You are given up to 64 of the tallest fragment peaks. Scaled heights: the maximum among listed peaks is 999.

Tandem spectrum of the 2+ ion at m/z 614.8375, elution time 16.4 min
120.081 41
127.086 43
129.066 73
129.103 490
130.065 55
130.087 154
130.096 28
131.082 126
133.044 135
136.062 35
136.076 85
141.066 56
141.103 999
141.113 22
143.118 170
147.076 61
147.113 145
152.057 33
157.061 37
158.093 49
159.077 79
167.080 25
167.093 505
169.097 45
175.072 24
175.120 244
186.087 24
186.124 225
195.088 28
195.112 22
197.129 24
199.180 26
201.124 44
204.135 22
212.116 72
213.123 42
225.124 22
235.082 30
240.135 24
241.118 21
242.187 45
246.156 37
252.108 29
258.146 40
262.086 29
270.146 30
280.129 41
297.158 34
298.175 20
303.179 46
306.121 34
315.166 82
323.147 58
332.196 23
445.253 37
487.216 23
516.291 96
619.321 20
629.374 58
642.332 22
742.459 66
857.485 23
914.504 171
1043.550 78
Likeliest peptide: (+57.02)-KEGDLIAAQAR
Conf.: 65%
Also possible: K(+57.02)EGDLIAAQAR, 20%
Taxon: Homo sapiens
Precursor neutral mass: 1227.660 Da
Annotation, taking the likeliest candidate:
ion	m/z
y(1)-NH3	158.093
y(1)	175.120
b(1)	186.124
y(2)	246.156
b(2)-H2O	297.158
b(2)	315.166
y(4)	445.253
b(4)	487.216
y(5)	516.291
y(6)	629.374
y(7)	742.459
y(8)	857.485
y(9)	914.504
y(10)	1043.550

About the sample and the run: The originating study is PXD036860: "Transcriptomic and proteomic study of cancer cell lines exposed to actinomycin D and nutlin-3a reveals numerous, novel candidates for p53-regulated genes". Taxonomy: Homo sapiens. Experimental condition: strain: A549; time: 48 h; medium: DMEM + 10% FBS 24 h, then serum-free DMEM 24 h. The peptides result from digestion with trypsin. Instrument: Q Exactive (fragmentation by HCD).